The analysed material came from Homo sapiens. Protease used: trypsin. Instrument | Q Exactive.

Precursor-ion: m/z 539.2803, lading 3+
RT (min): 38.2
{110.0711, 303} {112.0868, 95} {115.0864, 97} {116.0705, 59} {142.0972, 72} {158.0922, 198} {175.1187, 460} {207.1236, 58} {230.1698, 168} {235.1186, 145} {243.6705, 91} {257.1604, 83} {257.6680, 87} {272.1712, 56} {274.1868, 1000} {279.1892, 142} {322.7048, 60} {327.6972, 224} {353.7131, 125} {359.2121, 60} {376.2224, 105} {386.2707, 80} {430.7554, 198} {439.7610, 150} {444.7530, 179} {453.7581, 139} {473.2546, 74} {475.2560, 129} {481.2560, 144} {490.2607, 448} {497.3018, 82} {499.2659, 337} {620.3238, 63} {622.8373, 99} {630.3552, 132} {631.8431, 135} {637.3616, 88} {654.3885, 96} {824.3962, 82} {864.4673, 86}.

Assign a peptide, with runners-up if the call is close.
* (+229.16)-RQAS(+79.97)PHLQDVR (confidence 0.99)

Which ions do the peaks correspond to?
y2 at 274.1868; y1 at 175.1187; y4-18 at 499.2659; immonium H at 110.0711; b4-98^2+ at 327.6972; y1-17 at 158.0922; b6-98^2+ at 444.7530; tag ion at 230.1698; int(PH) at 235.1186; y5 at 630.3552; b5-98^2+ at 376.2224; b9-98^2+ at 622.8373; b4-98 at 654.3885; immonium R-17 at 112.0868; b2^2+ at 257.6680; y7 at 864.4673; y2-17 at 257.1604; b2-17 at 497.3018; b1 at 386.2707; int(PH-28) at 207.1236

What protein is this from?
Nesprin-4 (SYNE4, Q8N205), residues 328 to 338.

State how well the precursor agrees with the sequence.
The error is -0.2 ppm relative to the theoretical m/z of 539.2804.

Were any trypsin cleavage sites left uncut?
1, after R1.